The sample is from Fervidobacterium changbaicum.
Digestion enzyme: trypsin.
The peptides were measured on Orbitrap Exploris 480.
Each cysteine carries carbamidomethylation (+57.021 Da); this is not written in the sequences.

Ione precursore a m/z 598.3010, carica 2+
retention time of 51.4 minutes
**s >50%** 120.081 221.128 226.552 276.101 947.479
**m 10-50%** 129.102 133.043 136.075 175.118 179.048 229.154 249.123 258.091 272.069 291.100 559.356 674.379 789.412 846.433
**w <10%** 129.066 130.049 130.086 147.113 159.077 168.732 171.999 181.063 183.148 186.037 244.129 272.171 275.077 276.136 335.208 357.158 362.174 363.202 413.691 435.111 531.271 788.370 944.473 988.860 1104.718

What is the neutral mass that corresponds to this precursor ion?
The value is 1194.587 Da, the product of (m/z − 1.00728) and 2.

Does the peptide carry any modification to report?
No, none.

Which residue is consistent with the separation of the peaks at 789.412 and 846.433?
Observed 57.021, residue mass 57.021, matched to glycine (G).

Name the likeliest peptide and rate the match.
TFTGDDGTILR
Match probability: 0.99

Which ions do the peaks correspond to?
175.118  y1
559.356  y5
674.379  y6
789.412  y7
846.433  y8
947.479  y9
249.123  b2
221.128  a2
159.077  internal-TG
120.081  F immonium

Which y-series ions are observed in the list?
y1, y5, y6, y7, y8 and y9.

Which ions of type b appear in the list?
b2.

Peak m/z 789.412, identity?
Ion y7 is the peak at m/z 789.412: the last 7 residues (DDGTILR), charge 1+.